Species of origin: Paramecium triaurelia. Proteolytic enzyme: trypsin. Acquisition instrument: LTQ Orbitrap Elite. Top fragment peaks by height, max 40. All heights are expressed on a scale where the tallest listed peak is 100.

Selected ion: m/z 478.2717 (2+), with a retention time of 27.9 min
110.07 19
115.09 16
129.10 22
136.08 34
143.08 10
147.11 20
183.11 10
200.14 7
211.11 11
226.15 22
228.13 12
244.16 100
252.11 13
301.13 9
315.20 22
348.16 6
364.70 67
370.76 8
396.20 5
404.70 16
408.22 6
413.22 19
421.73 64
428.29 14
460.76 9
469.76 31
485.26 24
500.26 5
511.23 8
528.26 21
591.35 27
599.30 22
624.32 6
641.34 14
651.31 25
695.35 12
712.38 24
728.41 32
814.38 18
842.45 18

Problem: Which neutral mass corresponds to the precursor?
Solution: The m/z less the proton mass (1.00728), all multiplied by 2, is 954.529 Da.

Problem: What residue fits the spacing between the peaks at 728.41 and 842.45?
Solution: The step is 114.04; asparagine (N) has residue mass 114.04 and matches it.

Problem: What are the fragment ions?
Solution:
147.11  y(1) +K
244.16  y(2) +P
315.20  y(3) +A
428.29  y(4) +L
591.35  y(5) +Y
728.41  y(6) +H
364.70  y(6)++
842.45  y(7) +N
421.73  y(7)++
228.13  b(2) +IN
528.26  b(4) +HY
641.34  b(5) +L
712.38  b(6) +A
129.10  y(1)-H2O
413.22  y(7)-NH3++
211.11  b(2)-NH3
348.16  b(3)-NH3
511.23  b(4)-NH3
624.32  b(5)-NH3
695.35  b(6)-NH3
200.14  a(2)
500.26  a(4)
469.76  precursor-NH3++
252.11  internal-NH
301.13  internal-HY
110.07  imm. H
136.08  imm. Y

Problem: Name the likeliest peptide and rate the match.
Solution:
1. INHYLAPK - 99%

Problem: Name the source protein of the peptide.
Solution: Uncharacterized protein (POCTA_138.1.T0090058, A0A8S1SCR8, Paramecium octaurelia), residues 1926 to 1933 (shared; other genes: 3).

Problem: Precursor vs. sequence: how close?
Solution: The m/z should be 478.2716 in theory, so the error is +0.2 ppm.

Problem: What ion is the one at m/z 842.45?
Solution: m/z 842.45: y(7), the last 7 residues (NHYLAPK), charge 1+.

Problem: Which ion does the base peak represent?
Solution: The identity of the m/z 244.16 peak is y(2): the last 2 residues (PK), charge 1+.